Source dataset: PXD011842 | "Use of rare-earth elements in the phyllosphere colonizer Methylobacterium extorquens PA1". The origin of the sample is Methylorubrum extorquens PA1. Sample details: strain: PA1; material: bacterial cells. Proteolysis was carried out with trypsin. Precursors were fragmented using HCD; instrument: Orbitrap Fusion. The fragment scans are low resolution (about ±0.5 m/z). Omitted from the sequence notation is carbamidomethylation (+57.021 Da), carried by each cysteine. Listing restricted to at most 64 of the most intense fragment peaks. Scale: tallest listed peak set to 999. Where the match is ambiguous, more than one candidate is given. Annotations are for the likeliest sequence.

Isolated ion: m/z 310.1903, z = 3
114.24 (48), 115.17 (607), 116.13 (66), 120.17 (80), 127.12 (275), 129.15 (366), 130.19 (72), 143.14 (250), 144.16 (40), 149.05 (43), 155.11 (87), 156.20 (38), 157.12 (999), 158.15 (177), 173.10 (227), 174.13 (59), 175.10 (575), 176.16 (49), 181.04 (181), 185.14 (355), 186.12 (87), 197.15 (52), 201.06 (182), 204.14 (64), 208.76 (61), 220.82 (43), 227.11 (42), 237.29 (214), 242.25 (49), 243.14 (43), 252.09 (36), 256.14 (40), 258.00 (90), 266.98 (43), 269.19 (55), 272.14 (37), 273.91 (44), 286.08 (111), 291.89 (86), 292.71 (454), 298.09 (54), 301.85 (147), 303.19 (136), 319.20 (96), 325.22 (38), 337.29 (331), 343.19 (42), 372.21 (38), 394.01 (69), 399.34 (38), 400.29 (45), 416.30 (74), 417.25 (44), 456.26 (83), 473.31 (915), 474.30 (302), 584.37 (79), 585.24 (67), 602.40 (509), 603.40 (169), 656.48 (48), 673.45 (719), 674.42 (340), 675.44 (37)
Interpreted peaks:
a2	115.17
b2	143.14
b4-H2O²⁺	155.11
y1-H2O	157.12
y1	175.10
y4²⁺	237.29
b3	256.14
y5²⁺	301.85
y2	303.19
y6²⁺	337.29
y3	416.30
b5	456.26
y4	473.31
y4 M+1	474.30
y5	602.40
y5 M+1	603.40
y6	673.45
y6 M+1	674.42
First choice: AAIAEGLKR
Probability correct: 99%
PTMs: none; Elemental formula: C40H73N13O12; Error: -1.2 ppm; Matched intensity: 60%; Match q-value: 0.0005; Observed mass: 927.549 Da; Residues the ladder does not order: none